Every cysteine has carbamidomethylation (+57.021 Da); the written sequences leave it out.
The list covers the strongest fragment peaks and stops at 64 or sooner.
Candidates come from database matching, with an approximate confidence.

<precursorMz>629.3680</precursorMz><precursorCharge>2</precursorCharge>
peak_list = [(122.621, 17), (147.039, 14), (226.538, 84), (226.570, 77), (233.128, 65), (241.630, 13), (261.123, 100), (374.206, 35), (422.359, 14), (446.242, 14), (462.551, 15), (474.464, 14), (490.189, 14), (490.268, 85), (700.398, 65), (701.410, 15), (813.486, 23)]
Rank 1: LAPYLPIPVM[Oxidation]K
Conf.: good, 90%
Runners-up: none close
Elemental formula: C61H100N12O14S; Calculated mass: 1256.7203 Da; Precursor mass error: +0.9 ppm; Intensity explained: 31%; Bonds covered: 3 of 10; Organism: Fervidobacterium gondwanense; Precursor neutral mass: 1256.721 Da
Peak annotations: 490.268 = y4; 700.398 = y6; 374.206 = internal-PYL; 813.486 = y7

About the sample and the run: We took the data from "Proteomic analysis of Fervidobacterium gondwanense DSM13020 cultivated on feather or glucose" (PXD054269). The sample under study is from Fervidobacterium gondwanense DSM 13020. Proteins extracted by bead-beating, short SDS-PAGE migration, single band excised, cysteine alkylation, trypsin digestion; peptides analysed on Orbitrap Exploris 480 in data-dependent mode; spectral counting quantification. Recorded for this sample: strain: DSM 13020; genome: CP126501. Proteolysis was carried out with trypsin. Acquired on Orbitrap Exploris 480.